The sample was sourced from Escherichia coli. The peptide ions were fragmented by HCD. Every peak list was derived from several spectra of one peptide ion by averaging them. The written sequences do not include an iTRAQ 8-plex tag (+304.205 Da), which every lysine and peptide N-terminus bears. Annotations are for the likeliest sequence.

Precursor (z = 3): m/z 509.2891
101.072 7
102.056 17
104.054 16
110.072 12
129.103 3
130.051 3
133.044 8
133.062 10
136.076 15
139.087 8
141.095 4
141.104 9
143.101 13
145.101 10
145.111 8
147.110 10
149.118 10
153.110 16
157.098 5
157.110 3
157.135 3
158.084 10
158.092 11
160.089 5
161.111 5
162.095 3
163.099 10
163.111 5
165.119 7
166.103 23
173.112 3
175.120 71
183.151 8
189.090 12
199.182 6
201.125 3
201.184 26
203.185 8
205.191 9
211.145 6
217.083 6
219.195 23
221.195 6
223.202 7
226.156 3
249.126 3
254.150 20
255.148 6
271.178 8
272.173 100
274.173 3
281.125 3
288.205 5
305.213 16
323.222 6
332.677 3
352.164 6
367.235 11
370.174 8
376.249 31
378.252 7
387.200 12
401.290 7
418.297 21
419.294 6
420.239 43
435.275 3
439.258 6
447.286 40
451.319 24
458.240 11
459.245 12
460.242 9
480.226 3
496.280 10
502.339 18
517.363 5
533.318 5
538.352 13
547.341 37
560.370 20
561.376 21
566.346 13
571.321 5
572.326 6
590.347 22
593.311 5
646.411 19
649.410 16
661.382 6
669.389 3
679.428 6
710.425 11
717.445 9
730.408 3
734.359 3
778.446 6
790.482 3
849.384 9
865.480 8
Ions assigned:
mz,ion
102.056,E immonium
157.110,y1-H2O
158.092,y1-NH3
175.120,y1
271.178,y2-NH3
288.205,y2
305.213,whole tag
401.290,y3
420.239,b1
460.242,y8-NH3++
502.339,y4
533.318,b2
572.326,b3-H2O
590.347,b3
649.410,y5
661.382,b4
730.408,b5-H2O
778.446,y6
865.480,y7
Putative IDs: {"DLGASEFTILR": "secure, 99%"}
Elemental formula: C61[13C]7H112N17[15N]O21
Theoretical neutral mass: 1524.8455 Da
From protein: Spermidine/putrescine transport system permease protein PotC (potC, P0AFK6)
Taxon: Escherichia coli
Order taken from the database: none